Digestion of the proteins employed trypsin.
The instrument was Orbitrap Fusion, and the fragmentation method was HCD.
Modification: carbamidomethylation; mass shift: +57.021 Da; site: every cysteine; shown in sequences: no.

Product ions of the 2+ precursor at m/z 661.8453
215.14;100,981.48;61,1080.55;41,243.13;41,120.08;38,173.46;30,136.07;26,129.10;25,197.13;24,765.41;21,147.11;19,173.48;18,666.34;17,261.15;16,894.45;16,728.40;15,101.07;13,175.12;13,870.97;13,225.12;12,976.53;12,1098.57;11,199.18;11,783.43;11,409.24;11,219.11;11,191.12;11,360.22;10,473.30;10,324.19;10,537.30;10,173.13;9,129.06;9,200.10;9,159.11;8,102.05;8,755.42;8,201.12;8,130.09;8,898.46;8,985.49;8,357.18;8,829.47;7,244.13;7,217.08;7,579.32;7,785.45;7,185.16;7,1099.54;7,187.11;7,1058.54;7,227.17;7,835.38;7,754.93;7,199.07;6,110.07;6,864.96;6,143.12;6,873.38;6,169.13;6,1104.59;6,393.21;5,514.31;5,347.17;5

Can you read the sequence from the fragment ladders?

The precursor m/z of 661.8453 at charge 2+ translates to a neutral mass of 1321.676 Da.

y ions read from the C-terminal end; the starting point is water plus a proton (19.018):
y1 147.11: +128.09 = K
y3 409.24: +262.13 = a gap that may be V + Y (this step gives no order)
y4 537.30: +128.06 = Q
y5 666.34: +129.04 = E
y6 765.41: +99.07 = V
y7 894.45: +129.04 = E
y8 981.48: +87.03 = S
y9 1080.55: +99.07 = V
Mass difference, last y ion to MH+: 242.13 = a gap that may be E + L/I, or K + N (this step gives no order)

That gives [gap 242.13]VSEVEQ[gap 262.13]K; these steps do not settle the rest.

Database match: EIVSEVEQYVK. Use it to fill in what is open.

- EI: calculated 242.127, observed 242.13
- YV: calculated 262.132, observed 262.13
The peptide's calculated mass is 1321.677 Da.

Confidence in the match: 0.99
Peaks accounted for: y1 +K 147.11, y3 +YV 409.24, y4 +Q 537.30, y5 +E 666.34, y6 +V 765.41, y7 +E 894.45, y8 +S 981.48, y9 +V 1080.55, b2 +EI 243.13, y1-H2O 129.10, y1-NH3 130.09, b2-H2O 225.12, b3-H2O 324.19, a1 102.05, a2 215.14, internal-VS-CO 159.11, internal-VS 187.11, internal-SE-H2O 199.07, internal-SE 217.08, internal-VEQ 357.18, imm. Q 101.07, imm. Y 136.07